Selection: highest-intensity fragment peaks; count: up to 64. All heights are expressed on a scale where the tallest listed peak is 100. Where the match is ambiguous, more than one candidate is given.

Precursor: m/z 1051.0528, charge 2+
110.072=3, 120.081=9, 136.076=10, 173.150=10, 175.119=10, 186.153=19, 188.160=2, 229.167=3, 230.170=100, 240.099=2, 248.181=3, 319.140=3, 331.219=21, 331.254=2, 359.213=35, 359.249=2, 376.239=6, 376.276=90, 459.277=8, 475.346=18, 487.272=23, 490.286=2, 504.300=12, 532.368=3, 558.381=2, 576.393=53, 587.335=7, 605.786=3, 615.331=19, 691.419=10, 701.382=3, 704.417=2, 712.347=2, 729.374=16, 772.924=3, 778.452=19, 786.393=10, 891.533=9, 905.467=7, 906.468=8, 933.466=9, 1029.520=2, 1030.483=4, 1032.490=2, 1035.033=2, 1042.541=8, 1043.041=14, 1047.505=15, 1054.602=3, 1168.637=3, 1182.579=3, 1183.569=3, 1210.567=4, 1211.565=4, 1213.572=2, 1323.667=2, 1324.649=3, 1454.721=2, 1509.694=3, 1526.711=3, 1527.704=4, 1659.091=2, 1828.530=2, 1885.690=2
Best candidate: (tmt)-EQQNGFNYLSDTVK(tmt)
Match confidence: confident
Precursor mass error: +0.8 ppm
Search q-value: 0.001
Neutral mass: 2100.091 Da
Residues whose order the peaks leave open: none
Fragment ions:
| m/z | ion |
|---|---|
| 120.081 | imm. F |
| 136.076 | imm. Y |
| 230.170 | whole tag |
| 319.140 | internal NGF |
| 331.219 | a1 |
| 359.213 | b1 |
| 359.249 | y1-NH3 |
| 376.276 | y1 |
| 459.277 | a2 |
| 475.346 | y2 |
| 487.272 | b2 |
| 558.381 | y3-H2O |
| 576.393 | y3 |
| 587.335 | a3 |
| 615.331 | b3 |
| 691.419 | y4 |
| 701.382 | a4 |
| 712.347 | b4-NH3 |
| 729.374 | b4 |
| 778.452 | y5 |
| 786.393 | b5 |
| 891.533 | y6 |
| 905.467 | a6 |
| 906.468 | a6 isotope |
| 933.466 | b6 |
| 1030.483 | b7-NH3 |
| 1042.541 | precursor-NH3^2+ |
| 1043.041 | precursor-NH3^2+ isotope |
| 1047.505 | b7 |
| 1054.602 | y7 |
| 1168.637 | y8 |
| 1182.579 | a8 |
| 1210.567 | b8 |
| 1211.565 | b8 isotope |
| 1323.667 | b9 |

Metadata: The biological material was derived from Mus musculus. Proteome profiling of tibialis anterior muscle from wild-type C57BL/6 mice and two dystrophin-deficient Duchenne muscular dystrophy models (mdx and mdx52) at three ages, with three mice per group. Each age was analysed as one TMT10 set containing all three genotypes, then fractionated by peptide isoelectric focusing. Sample details: strain: C57BL/6 background; material: tibialis anterior muscle; health: mixed: healthy and Duchenne muscular dystrophy models; time: 80 weeks of age; multiplexed genotypes: wild type, mdx, mdx52 (3 mice each); fraction: IEF fraction 36. The protein sample was treated with trypsin for digestion. Mass spectrometer: Q Exactive. Fragmentation method: HCD.